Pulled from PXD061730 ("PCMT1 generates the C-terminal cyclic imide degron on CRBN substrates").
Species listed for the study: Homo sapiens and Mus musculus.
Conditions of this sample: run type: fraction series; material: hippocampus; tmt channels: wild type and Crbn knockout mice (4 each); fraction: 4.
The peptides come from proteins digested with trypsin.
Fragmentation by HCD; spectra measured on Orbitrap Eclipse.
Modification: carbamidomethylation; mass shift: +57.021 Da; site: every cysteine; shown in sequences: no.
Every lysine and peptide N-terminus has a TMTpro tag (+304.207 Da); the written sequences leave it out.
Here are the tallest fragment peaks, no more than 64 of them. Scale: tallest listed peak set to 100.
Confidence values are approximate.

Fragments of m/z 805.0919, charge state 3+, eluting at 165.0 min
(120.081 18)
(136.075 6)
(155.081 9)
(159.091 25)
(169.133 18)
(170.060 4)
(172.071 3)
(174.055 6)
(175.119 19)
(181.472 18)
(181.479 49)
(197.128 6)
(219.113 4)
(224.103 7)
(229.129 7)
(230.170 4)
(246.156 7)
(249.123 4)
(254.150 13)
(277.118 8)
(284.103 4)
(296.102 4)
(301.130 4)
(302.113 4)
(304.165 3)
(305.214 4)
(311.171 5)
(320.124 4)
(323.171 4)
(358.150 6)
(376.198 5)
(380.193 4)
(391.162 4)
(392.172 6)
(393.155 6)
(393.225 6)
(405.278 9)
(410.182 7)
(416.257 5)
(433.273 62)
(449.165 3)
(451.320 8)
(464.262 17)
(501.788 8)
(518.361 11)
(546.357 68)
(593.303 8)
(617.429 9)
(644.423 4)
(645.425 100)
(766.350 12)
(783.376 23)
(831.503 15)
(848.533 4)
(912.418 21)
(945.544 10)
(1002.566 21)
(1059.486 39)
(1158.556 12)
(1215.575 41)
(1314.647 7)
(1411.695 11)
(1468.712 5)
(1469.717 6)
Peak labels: 645.425 is b3 | 546.357 is b2 | 433.273 is b1 | 1215.575 is y10 | 1059.486 is y8 | 159.091 is immonium W | 783.376 is y6 | 912.418 is y7 | 1002.566 is b6 | 175.119 is y1 | 120.081 is immonium F | 169.133 is int. PV-CO | 464.262 is y4 | 831.503 is b4 | 254.150 is int. GPV | 1158.556 is y9 | 766.350 is y6-NH3 | 518.361 is a2 | 1411.695 is y12 | 945.544 is b5 | 617.429 is a3 | 155.081 is int. GP | 405.278 is a1 | 277.118 is int. FE | 593.303 is y5 | 1314.647 is y11 | 246.156 is y2 | 229.129 is y2-NH3 | 197.128 is int. PV | 1469.717 is y13 isotope | 358.150 is int. WNG | 393.225 is y3 | 376.198 is y3-NH3 | 311.171 is int. GPVG | 1468.712 is y13 | 219.113 is int. AF | 305.214 is tag ion | 302.113 is int. EW[Trp->Kynurenin]-H2O | 249.123 is int. FE-CO | 320.124 is int. EW[Trp->Kynurenin] | 391.162 is int. W[Trp->Kynurenin]EA | 301.130 is int. WN | 449.165 is int. EW[Trp->Kynurenin]E | 172.071 is int. NG | 304.165 is int. GVF
Rank 1: QIVWNGPVGVFEW[Trp->Kynurenin]EAFAR (confidence 90%)
Modified residues: oxidation to kynurenine on W13
Monoisotopic mass: 2412.2551 Da
Mass error: -0.5 ppm
Bond coverage: 17 of 17
Observed mass: 2412.254 Da
Residues whose order the peaks leave open: none